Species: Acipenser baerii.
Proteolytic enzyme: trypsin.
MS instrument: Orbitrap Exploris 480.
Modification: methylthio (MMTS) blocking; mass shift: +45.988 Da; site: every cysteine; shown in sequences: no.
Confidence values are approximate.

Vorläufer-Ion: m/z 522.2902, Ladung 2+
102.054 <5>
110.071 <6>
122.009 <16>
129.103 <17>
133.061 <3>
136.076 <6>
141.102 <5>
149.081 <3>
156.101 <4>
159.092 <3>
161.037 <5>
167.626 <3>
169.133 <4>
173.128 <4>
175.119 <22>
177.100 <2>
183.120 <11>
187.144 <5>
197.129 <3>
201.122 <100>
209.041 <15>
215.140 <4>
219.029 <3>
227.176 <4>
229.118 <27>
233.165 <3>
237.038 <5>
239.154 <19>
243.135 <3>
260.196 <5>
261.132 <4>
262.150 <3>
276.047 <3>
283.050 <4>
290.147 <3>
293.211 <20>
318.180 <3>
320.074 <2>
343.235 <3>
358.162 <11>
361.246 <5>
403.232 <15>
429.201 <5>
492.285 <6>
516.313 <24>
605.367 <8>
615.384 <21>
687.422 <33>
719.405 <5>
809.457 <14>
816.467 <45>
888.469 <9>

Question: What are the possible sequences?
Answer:
* DLEAVILDR - 0.99

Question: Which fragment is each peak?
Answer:
201.122  a2
229.118  b2
516.313  y4
175.119  y1
615.384  y5
403.232  y3
358.162  b3
102.054  Imm-E
429.201  b4
215.140  internal LE-CO
227.176  internal IL
290.147  y2
243.135  internal LE
Another precursor seems to contribute: CSGFLMTLK (2+), giving b2 237.038, y2 260.196, y3 361.246, y4 492.285, y5 605.367, y7 809.457